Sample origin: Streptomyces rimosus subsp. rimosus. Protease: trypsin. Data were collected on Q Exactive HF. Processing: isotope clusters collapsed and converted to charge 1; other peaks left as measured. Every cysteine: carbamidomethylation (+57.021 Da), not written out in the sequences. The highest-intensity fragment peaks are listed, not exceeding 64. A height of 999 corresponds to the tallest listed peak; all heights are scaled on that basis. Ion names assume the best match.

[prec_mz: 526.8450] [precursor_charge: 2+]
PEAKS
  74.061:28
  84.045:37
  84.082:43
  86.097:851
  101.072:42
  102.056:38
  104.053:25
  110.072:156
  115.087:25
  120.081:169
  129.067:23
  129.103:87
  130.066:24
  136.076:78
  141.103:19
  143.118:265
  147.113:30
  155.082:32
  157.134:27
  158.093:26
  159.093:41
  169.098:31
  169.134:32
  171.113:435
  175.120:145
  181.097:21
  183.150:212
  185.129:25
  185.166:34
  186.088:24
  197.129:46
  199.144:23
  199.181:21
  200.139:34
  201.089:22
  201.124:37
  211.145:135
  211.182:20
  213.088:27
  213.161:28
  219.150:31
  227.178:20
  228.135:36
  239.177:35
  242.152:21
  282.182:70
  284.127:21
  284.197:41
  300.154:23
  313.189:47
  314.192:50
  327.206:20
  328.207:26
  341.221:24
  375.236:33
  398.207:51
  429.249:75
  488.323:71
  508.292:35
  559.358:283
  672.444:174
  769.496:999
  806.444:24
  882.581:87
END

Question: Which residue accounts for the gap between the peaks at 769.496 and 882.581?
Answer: Delta = 113.085; match: leucine or isoleucine (L/I) (residue mass 113.084).

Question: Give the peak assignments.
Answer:
74.061: imm. T
86.097: imm. L/I
143.118: a2
157.134: LA-CO internal
158.093: y1-NH3
171.113: b2
175.120: y1
183.150: LP-CO internal
185.129: LA internal
185.166: VL-CO internal
201.124: TV internal
211.145: LP internal
213.161: VL internal
282.182: PLA internal
284.197: b3
375.236: y3
488.323: y4
559.358: y5
672.444: y6
769.496: y7
882.581: y8

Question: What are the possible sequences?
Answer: AVLPLALTVR [0.99]

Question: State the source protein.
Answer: 1-pyrroline-5-carboxylate dehydrogenase (rocA2, A0ABY3Z2W0), residues 238 to 247.

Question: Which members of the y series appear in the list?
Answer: y1, y3, y4, y5, y6, y7 and y8.

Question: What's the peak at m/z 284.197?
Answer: The signal at m/z 284.197 is annotated b3: the first 3 residues (AVL), charge 1+.

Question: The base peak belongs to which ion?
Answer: Ion: y7. m/z: 769.496. Corresponds to the last 7 residues (PLALTVR), charge 1+.